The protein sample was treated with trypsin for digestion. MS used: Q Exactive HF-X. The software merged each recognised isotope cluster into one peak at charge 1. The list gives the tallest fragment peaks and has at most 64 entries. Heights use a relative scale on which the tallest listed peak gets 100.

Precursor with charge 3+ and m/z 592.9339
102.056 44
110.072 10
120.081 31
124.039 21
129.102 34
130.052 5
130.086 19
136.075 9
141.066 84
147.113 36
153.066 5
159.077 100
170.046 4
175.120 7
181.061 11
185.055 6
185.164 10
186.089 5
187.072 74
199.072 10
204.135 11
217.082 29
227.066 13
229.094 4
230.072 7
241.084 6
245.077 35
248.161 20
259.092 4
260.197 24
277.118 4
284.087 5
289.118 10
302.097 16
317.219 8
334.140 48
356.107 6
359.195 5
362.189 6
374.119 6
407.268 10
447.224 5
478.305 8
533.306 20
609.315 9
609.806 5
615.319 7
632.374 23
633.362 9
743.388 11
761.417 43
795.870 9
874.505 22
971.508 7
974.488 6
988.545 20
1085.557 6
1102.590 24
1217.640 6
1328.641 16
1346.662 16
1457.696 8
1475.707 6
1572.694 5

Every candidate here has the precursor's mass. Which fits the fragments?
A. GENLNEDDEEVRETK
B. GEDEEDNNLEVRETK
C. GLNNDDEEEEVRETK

GEDEEDNNLEVRETK (B). Matched b and y ions per candidate: 7 for A, 14 for B and 5 for C.

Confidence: firm, 99%
Fragment annotation: 102.056 = E immonium; 129.102 = y1-H2O; 130.086 = y1-NH3; 147.113 = y1; 159.077 = a2; 187.072 = b2; 217.082 = internal-ED-CO; 227.066 = internal-ED-H2O; 229.094 = internal-NN; 241.084 = internal-EE-H2O; 245.077 = internal-ED; 248.161 = y2; 259.092 = internal-EE; 284.087 = b3-H2O; 302.097 = b3; 356.107 = internal-EDE-H2O; 359.195 = y3-H2O; 374.119 = internal-EDE; 533.306 = y4; 609.315 = y10²⁺; 632.374 = y5; 761.417 = y6; 795.870 = y13²⁺; 874.505 = y7; 971.508 = y8-NH3; 988.545 = y8; 1085.557 = y9-NH3; 1102.590 = y9; 1328.641 = y11-H2O; 1346.662 = y11; 1457.696 = y12-H2O; 1475.707 = y12